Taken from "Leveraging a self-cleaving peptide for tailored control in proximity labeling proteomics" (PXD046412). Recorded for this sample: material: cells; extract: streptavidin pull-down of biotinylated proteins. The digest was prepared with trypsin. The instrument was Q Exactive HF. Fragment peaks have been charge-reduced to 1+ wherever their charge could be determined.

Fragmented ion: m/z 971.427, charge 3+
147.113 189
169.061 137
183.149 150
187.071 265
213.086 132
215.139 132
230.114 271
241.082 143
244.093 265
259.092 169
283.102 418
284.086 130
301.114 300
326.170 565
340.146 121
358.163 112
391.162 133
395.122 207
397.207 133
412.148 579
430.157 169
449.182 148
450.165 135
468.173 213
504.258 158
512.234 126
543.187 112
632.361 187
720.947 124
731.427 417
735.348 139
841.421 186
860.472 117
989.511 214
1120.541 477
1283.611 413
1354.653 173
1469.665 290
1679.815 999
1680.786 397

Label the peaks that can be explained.
  147.113 y1+
  169.061 b2-H2O+
  187.071 b2+
  213.086 int(DP)
  241.082 int(EE-H2O)
  244.093 int(NE)
  259.092 int(EE)
  283.102 b3-H2O+
  284.086 b3-NH3+
  301.114 b3+
  326.170 int(LDP)
  358.163 int(ELD)
  397.207 int(PLDA)
  412.148 b4-H2O+
  430.157 b4+
  543.187 b5-H2O+
  632.361 y5+
  731.427 y6+
  735.348 y12++
  860.472 y7+
  989.511 y8+
  1120.541 y9+
  1283.611 y10+
  1354.653 y11+
  1469.665 y12+
  1679.815 y14+

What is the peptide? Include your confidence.
EGNEMEGEELDPLDAYMEEVKEEVK (99%)

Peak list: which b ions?
b2, b3 and b4.

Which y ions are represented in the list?
y1, y5, y6, y7, y8, y9, y10, y11, y12 and y14.

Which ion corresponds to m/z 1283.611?
m/z 1283.611 is y10+: the last 10 residues (YMEEVKEEVK), charge 1+.